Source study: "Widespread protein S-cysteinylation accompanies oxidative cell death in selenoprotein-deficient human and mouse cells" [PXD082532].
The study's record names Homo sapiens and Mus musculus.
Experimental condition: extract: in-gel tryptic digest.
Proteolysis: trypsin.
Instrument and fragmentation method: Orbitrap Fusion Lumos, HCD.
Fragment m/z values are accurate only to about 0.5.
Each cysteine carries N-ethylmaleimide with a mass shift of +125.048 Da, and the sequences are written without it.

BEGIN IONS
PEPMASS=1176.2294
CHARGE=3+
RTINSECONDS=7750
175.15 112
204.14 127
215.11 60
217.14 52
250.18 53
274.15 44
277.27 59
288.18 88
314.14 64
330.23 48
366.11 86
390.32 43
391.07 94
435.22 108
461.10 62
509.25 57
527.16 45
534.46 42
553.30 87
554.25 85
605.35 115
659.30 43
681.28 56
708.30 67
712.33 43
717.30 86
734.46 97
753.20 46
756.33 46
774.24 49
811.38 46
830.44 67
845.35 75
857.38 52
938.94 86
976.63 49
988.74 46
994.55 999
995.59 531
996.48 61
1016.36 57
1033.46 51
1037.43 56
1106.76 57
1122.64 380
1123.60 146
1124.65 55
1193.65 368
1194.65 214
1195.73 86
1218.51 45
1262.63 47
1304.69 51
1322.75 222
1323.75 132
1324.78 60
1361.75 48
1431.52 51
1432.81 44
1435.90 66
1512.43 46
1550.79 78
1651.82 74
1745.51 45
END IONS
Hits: {"YLNYYQGMLDVADESLTDLEAQPYEAVFLR": "99%"}
Elemental formula: C160H236N36O52S
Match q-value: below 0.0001
From protein: Endoplasmic reticulum protein SC65 (P3H4, Q92791)
Position in protein: 181-210
Organism: Homo sapiens
Residues whose order the peaks leave open: Y1-L2, G7-M8, L9-A12, D13-L16, D18-L19, P23-Y24
Annotation: y1 at 175.15 | b2 at 277.27 | y2 at 288.18 | b3 at 391.07 | y3 at 435.22 | y4 at 534.46 | y5 at 605.35 | b5 at 717.30 | y6 at 734.46 | b6 at 845.35 | y8 at 994.55 | y8+i at 995.59 | b8-NH3 at 1016.36 | b8 at 1033.46 | b18-H2O^2 at 1037.43 | y9 at 1122.64 | y9+i at 1123.60 | y10 at 1193.65 | y10+i at 1194.65 | y11 at 1322.75 | y11+i at 1323.75 | b12 at 1431.52 | y13 at 1550.79 | y14 at 1651.82